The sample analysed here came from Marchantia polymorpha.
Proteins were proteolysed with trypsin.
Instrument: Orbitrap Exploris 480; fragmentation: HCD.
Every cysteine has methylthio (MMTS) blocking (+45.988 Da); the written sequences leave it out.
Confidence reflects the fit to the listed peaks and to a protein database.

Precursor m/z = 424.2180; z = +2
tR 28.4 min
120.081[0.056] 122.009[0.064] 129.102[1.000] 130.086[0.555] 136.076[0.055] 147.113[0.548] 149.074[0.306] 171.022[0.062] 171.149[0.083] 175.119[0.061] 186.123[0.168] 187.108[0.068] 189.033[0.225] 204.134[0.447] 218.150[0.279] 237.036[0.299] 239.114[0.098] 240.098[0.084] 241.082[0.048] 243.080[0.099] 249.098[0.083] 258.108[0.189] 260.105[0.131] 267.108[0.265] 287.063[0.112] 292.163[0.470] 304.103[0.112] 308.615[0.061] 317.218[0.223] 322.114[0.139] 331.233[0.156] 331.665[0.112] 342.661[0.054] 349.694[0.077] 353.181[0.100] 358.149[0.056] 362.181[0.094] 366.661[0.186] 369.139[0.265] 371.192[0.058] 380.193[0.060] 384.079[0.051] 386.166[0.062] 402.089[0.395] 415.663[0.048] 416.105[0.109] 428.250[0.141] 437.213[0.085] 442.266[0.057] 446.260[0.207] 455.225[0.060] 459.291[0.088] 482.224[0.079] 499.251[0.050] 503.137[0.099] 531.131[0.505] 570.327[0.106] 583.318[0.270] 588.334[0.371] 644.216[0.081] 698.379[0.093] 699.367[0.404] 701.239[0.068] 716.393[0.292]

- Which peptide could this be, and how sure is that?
  MQEQLAK, 99%

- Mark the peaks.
  147.113 y1 +K
218.150 y2 +A
331.233 y3 +L
459.291 y4 +Q
588.334 y5 +E
716.393 y6 +Q
260.105 b2 +MQ
129.102 y1-H2O
130.086 y1-NH3
442.266 y4-NH3
570.327 y5-H2O
698.379 y6-H2O
699.367 y6-NH3
349.694 y6-H2O++
243.080 b2-NH3
353.181 internal EQL-H2O
371.192 internal EQL
386.166 internal QEQ
499.251 internal QEQL

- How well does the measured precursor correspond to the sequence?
  Calculated m/z: 424.2207; error: -6.5 ppm.

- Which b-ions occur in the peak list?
  b2.

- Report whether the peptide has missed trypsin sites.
  None were missed.

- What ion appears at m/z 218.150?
  Ion: y2. m/z: 218.150. Corresponds to the last 2 residues (AK), charge 1+.